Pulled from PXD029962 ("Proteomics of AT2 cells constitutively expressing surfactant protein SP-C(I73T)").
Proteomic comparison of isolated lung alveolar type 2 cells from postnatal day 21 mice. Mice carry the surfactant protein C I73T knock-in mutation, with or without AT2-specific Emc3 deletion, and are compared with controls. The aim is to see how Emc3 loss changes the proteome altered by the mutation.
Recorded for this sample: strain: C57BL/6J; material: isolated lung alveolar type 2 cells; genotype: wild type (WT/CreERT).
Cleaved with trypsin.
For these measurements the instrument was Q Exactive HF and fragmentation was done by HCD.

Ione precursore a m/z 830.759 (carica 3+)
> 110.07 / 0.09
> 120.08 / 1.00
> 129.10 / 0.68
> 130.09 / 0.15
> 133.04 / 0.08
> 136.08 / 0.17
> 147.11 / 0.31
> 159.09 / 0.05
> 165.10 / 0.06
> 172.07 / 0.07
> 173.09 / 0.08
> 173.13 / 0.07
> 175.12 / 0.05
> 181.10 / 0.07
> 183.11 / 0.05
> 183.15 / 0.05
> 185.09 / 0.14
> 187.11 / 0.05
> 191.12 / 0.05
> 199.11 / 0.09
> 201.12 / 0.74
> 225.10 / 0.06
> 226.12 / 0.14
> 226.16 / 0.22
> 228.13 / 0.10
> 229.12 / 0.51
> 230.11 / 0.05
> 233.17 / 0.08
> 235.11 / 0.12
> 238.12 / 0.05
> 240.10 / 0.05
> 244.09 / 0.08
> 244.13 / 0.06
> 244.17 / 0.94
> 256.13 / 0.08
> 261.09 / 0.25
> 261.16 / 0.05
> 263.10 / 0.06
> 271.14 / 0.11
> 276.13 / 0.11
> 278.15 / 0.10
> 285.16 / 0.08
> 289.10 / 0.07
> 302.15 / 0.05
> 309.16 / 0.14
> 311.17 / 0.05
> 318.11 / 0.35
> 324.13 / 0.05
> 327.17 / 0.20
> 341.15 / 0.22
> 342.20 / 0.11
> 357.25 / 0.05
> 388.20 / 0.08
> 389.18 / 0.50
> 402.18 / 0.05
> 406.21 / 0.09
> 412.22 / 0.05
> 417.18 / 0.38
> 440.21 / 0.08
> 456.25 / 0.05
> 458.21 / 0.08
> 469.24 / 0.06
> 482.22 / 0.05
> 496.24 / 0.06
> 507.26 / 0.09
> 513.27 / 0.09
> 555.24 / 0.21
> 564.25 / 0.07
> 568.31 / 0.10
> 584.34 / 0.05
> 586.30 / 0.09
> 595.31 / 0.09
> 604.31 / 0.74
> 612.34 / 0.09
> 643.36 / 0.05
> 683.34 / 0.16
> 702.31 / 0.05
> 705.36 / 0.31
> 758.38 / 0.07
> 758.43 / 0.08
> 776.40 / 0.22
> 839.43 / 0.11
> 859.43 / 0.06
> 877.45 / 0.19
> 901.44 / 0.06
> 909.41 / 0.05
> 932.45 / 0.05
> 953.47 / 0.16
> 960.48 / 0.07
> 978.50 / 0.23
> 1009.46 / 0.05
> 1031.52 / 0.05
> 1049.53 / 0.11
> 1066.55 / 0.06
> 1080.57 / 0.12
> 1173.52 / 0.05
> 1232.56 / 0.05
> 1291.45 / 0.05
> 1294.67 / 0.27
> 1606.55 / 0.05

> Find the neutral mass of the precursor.
A neutral mass of 2489.255 Da follows from (m/z − 1.00728) × 3.

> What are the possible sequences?
  DLLNGVKPQDVDFATTATPTQMK, 99%

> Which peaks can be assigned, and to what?
147.11 -> y1 | 278.15 -> y2 | 406.21 -> y3 | 507.26 -> y4 | 604.31 -> y5 | 705.36 -> y6 | 776.40 -> y7 | 877.45 -> y8 | 978.50 -> y9 | 1049.53 -> y10 | 229.12 -> b2 | 342.20 -> b3 | 456.25 -> b4 | 513.27 -> b5 | 612.34 -> b6 | 1080.57 -> b10 | 1294.67 -> b12 | 129.10 -> y1-H2O | 130.09 -> y1-NH3 | 388.20 -> y3-H2O | 389.18 -> y3-NH3 | 586.30 -> y5-H2O | 859.43 -> y8-H2O | 960.48 -> y9-H2O | 1031.52 -> y10-H2O | 496.24 -> b5-NH3 | 595.31 -> b6-NH3 | 201.12 -> a2 | 584.34 -> a6 | 172.07 -> NG internal | 173.09 -> AT internal | 181.10 -> TP-H2O internal | 199.11 -> TP internal | 226.12 -> PQ internal | 226.16 -> KP internal | 228.13 -> LN internal | 230.11 -> TQ internal | 235.11 -> DF-CO internal | 244.09 -> QD internal | 263.10 -> DF internal | 271.14 -> NGV internal | 285.16 -> LNG internal | 309.16 -> PTQ-H2O internal | 327.17 -> PTQ internal | 341.15 -> PQD internal | 440.21 -> PQDV internal | 458.21 -> PTQM internal | 469.24 -> KPQD internal | 555.24 -> PQDVD internal | 702.31 -> PQDVDF internal | 120.08 -> Imm-F

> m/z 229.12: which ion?
m/z 229.12 represents b2, namely the first 2 residues (DL), charge 1+.

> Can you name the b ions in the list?
b2, b3, b4, b5, b6, b10 and b12.